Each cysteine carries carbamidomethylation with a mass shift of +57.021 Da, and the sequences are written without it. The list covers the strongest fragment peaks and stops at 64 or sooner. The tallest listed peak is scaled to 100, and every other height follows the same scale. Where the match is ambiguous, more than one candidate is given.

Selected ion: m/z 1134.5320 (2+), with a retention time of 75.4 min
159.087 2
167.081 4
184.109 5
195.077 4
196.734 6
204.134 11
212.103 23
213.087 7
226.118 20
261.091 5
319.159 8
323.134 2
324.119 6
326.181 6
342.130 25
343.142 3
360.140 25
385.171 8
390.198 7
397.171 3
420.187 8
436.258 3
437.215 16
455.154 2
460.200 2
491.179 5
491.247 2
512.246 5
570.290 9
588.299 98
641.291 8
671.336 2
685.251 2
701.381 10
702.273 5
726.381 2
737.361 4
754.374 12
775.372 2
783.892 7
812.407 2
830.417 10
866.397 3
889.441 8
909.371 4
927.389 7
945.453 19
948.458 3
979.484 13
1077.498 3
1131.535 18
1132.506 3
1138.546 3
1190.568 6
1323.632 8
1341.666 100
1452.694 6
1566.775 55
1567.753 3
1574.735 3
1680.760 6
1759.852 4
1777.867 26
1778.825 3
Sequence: ETEMPNPQPLWDEIPTADGK, probability 99%
Modifications: none
Formula: C99H150N24O35S
Bond coverage: 13 of 19
Species: Sordaria macrospora
Precursor neutral mass: 2267.049 Da
Interpreted peaks:
internal PN-CO	184.11
y2	204.13
internal PN	212.10
b2-H2O	213.09
internal PQ	226.12
internal EM	261.09
y3	319.16
b3-H2O	342.13
internal MPN	343.14
b3	360.14
internal PTAD	385.17
y4	390.20
internal PQPL	436.26
internal PNPQ	437.22
b4	491.18
y5	491.25
internal PLWD	512.25
y6-H2O	570.29
y6	588.30
internal PLWDE	641.29
y12++	671.34
b6-NH3	685.25
y7	701.38
b6	702.27
internal PQPLWD	737.36
internal PLWDEI	754.37
y14-NH3++	775.37
y14++	783.89
y8-H2O	812.41
y8	830.42
y16++	889.44
b8-H2O	909.37
b8	927.39
y9	945.45
y10	1131.54
y12	1341.67
y13-NH3	1452.69
y14	1566.78
b14	1680.76
y16-H2O	1759.85
y16	1777.87

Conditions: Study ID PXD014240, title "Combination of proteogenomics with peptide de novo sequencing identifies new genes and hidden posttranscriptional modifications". This sample is of Sordaria macrospora origin. The sample: strain: R19027 (wild type); genotype: wild type; genome: PRJNA391581; material: mycelium; time: 7 days; medium: BMM liquid medium; method: trypsin digestion, pH 8. For digestion, trypsin was used.